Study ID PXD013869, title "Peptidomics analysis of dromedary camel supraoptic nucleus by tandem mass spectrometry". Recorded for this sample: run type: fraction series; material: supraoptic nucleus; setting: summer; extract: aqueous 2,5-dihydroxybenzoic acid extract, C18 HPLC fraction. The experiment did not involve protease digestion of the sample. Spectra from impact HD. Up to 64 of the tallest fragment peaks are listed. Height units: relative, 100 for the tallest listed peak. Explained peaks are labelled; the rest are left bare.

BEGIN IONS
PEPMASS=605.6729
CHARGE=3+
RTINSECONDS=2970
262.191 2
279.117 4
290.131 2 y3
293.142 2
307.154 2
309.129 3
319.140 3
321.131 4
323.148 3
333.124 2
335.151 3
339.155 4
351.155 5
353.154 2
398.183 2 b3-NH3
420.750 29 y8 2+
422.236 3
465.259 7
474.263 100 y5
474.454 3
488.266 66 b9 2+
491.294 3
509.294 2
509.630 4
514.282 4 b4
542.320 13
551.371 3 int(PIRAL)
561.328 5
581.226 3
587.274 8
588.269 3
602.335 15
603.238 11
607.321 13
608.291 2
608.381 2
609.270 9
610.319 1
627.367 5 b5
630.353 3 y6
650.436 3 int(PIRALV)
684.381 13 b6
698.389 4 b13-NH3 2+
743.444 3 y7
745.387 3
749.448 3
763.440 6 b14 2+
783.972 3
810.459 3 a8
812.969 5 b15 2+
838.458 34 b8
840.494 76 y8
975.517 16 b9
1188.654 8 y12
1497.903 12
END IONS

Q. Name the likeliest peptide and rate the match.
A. (-17.03)-QFRVIGPGHPIRALVGD
Certainty: very high

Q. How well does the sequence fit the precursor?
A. The calculated m/z comes out at 605.6723, for an error of +1.0 ppm.

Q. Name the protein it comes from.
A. Myelin-oligodendrocyte glycoprotein (Cadr_000022171, A0A5N4CT17), residues 56 to 72.

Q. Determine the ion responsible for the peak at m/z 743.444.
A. What appears at m/z 743.444 is y7, namely the last 7 residues (IRALVGD), charge 1+.

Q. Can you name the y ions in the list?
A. y3, y5, y6, y7, y8 and y12.